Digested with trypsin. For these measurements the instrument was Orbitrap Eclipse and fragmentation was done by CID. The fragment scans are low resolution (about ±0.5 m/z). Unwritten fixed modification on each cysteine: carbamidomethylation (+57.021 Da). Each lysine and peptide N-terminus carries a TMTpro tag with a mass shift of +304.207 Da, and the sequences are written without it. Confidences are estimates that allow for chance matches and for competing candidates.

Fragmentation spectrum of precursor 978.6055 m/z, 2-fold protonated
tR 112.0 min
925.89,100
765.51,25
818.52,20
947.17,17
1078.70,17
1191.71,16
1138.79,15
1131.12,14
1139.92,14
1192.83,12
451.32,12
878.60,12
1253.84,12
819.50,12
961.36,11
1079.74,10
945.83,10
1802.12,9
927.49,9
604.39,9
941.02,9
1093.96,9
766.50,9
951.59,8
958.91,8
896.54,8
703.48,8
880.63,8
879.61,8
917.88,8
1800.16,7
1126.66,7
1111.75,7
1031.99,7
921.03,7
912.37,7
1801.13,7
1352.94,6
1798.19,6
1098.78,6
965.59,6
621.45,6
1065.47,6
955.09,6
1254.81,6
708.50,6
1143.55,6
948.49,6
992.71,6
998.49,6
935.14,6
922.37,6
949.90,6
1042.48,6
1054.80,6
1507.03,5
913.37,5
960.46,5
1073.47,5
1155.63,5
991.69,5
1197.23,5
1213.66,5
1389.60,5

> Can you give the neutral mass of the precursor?
That works out to 1955.196 Da: (m/z − 1.00728) × 2.

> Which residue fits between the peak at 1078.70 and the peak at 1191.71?
Spacing 113.01 -> leucine or isoleucine (L/I), residue mass 113.08.

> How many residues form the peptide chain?
The peptide has 13 residues.

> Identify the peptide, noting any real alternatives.
  SVLVDFLIGSGLK - 0.99

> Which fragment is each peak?
y1 (451.32), y3 (621.45), y4 (708.50), y5 (765.51), y6 (878.60), y7 (991.69), y8 (1138.79), y9 (1253.84), y10 (1352.94), b3 (604.39), b4 (703.48), b5 (818.52), b6 (965.59), b7 (1078.70), b8 (1191.71), y5 isotope (766.50), b5 isotope (819.50), y6 isotope (879.61), b7 isotope (1079.74), y8 isotope (1139.92), b8 isotope (1192.83), y9 isotope (1254.81)

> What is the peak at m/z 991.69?
m/z 991.69 is due to y7, that is, the last 7 residues (LIGSGLK), charge 1+.